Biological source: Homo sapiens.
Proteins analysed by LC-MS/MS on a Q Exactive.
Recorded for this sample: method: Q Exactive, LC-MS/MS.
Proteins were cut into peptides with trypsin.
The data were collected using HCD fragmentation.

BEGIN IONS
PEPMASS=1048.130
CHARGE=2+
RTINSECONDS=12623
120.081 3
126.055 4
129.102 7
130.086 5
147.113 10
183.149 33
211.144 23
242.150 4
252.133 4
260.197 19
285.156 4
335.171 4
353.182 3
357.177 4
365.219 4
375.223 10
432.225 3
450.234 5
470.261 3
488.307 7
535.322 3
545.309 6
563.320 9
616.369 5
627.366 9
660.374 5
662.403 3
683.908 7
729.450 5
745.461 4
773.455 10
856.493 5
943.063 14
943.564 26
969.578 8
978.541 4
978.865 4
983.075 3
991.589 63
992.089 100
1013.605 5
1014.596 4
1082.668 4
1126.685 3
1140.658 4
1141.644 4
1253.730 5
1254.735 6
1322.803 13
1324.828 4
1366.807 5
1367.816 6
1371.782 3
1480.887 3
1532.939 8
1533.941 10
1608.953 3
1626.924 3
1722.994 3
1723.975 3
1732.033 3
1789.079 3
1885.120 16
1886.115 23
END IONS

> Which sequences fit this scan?
- LPPGPTPLPVIGNILQIDIK, probability 99%

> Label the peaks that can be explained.
y1 147.11
y2 260.20
y3 375.22
y4 488.31
y5 616.37
y6 729.45
y9 1013.61
y10 1126.69
y12 1322.80
y14 1532.94
y18 1885.12
y18^2 943.06
y19^2 991.59
b2 211.14
b4 365.22
b6 563.32
b7 660.37
b8 773.46
b10 969.58
b11 1082.67
b13 1253.73
b14 1366.81
y1-H2O 129.10
y1-NH3 130.09
y19-NH3^2 983.08
b6-H2O 545.31
a2 183.15
a6 535.32
a8 745.46
LQ internal 242.15
PPG internal 252.13
IGN internal 285.16
PGPT internal 353.18
QID internal 357.18
PPGPT internal 450.23
LQID internal 470.26
y18^2 13C 943.56
y19^2 13C 992.09
b13 13C 1254.74
b14 13C 1367.82
y14 13C 1533.94
y18 13C 1886.12

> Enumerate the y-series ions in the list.
y1, y2, y3, y4, y5, y6, y9, y10, y12, y14, y18 and y19.